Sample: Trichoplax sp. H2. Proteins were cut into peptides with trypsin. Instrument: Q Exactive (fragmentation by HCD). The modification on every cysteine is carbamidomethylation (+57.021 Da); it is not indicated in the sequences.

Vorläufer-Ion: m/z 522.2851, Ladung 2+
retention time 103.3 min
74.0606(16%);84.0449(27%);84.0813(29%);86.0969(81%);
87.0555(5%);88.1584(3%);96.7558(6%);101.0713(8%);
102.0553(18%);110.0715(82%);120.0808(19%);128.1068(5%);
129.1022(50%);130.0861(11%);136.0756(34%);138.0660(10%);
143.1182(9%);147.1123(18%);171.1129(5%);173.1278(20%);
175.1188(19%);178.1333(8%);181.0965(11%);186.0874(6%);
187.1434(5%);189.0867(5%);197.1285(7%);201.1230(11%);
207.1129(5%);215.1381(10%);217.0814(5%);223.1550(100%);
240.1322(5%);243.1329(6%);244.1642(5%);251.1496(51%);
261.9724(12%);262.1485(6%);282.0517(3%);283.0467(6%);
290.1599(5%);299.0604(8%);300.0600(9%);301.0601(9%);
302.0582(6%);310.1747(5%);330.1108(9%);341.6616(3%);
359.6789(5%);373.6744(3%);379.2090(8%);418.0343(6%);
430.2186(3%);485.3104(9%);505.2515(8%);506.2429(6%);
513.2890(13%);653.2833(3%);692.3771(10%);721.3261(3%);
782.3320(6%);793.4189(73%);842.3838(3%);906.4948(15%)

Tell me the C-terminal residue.
Arginine, R.

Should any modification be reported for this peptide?
No, none to report.

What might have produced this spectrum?
HITALEGFR
Chance of being right: 98%

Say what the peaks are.
y1 175.1188, y3 379.2090, y6 692.3771, y7 793.4189, y8 906.4948, b2 251.1496, a2 223.1550, int. IT-CO 187.1434, int. IT-H2O 197.1285, int. IT 215.1381, int. LE 243.1329, immonium T 74.0606, immonium E-H2O 84.0449, immonium L/I 86.0969, immonium E 102.0553, immonium H 110.0715, immonium F 120.0808